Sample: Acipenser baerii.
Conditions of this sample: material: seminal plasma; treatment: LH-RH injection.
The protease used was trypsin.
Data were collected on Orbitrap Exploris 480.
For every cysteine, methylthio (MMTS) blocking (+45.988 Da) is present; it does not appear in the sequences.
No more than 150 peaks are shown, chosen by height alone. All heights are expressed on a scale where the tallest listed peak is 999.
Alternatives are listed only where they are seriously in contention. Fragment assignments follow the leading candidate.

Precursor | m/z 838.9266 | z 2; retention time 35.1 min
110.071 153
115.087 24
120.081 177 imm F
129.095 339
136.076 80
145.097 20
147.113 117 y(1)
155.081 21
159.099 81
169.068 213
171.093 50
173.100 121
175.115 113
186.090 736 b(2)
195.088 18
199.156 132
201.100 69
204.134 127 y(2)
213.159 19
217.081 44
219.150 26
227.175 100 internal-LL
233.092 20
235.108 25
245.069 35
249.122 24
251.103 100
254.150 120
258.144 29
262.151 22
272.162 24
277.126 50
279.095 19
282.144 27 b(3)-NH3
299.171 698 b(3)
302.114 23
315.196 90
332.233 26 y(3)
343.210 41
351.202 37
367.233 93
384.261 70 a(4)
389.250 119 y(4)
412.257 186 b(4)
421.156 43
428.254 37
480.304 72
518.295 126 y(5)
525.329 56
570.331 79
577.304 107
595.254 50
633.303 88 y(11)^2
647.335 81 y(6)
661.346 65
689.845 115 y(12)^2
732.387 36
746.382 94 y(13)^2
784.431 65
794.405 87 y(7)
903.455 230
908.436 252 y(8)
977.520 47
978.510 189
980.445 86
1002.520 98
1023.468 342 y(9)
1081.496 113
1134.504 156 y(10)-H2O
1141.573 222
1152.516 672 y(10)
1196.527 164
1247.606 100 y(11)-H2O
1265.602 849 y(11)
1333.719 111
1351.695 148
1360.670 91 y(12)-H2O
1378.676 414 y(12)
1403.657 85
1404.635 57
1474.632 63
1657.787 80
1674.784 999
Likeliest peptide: GQLLLEN[Deamidated]NFEEGKGK
Posterior probability: 98%
Modified residues: deamidation on N7
Calculated monoisotopic mass: 1675.8417 Da
Error: -1.8 ppm
Explained intensity: 51%
Bond coverage: 13 of 14
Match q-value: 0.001
Precursor neutral mass: 1675.839 Da